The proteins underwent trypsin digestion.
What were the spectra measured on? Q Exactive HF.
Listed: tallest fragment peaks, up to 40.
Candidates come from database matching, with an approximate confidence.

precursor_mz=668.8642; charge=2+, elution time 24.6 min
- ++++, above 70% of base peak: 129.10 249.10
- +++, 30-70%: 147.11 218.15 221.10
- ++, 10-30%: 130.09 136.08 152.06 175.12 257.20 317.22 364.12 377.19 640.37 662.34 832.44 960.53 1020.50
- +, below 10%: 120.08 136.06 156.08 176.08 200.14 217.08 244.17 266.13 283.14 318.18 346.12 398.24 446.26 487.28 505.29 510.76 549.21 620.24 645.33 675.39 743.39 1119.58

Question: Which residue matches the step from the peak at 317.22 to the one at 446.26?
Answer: The peaks are 129.04 apart, matching glutamate (E) with residue mass 129.04.

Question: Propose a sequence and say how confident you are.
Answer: (-17.03)-QHKKGISEEVAK
Match confidence: very high
Alternatives: n/a

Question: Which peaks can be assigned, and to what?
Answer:
y1	147.11
y2	218.15
y3	317.22
y4	446.26
y6	662.34
y8	832.44
y9	960.53
b2	249.10
b3	377.19
b4	505.29
b6	675.39
b9	1020.50
b9(2+)	510.76
b10	1119.58
y1-H2O	129.10
y1-NH3	130.09
y2-H2O	200.14
b4-H2O	487.28
a2	221.10
internal SE	217.08
internal KK	257.20
internal SEE	346.12

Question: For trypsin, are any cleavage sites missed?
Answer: Uncut after K3 and K4; total 2.

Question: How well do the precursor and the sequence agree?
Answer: The calculated m/z comes out at 668.8646, for an error of -0.6 ppm.

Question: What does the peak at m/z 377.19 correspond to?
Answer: m/z 377.19 is labelled b3, which refers to the first 3 residues (QHK), charge 1+.

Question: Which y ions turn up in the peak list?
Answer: y1, y2, y3, y4, y6, y8 and y9.